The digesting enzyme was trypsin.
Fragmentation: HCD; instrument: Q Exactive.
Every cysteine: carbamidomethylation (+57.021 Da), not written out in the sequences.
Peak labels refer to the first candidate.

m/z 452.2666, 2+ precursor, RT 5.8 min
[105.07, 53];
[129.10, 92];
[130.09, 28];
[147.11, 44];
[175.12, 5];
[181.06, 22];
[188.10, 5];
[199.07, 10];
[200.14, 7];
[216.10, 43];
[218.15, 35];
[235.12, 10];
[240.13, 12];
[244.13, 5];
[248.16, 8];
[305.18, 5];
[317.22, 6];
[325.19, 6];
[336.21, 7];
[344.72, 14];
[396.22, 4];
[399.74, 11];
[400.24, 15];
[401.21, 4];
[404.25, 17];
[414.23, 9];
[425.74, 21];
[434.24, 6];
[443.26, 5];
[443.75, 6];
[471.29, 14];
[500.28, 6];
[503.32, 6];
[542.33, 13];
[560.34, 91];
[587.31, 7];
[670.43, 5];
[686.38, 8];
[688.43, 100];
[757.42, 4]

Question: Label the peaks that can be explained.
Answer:
  147.11 y1+ +K
  218.15 y2+ +A
  317.22 y3+ +V
  404.25 y4+ +S
  503.32 y5+ +V
  560.34 y6+ +G
  688.43 y7+ +K
  344.72 y7++
  216.10 b2+ +SQ
  401.21 b4+ +KG
  500.28 b5+ +V
  587.31 b6+ +S
  686.38 b7+ +V
  757.42 b8+ +A
  129.10 y1-H2O+
  130.09 y1-NH3+
  200.14 y2-H2O+
  542.33 y6-H2O+
  670.43 y7-H2O+
  336.21 y7-NH3++
  399.74 y8-H2O++
  400.24 y8-NH3++
  199.07 b2-NH3+
  188.10 a2+
  443.26 p-H2O++
  443.75 p-NH3++
  244.13 internal-GVS

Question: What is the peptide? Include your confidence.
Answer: SQKGVSVAK
Est. probability: 99%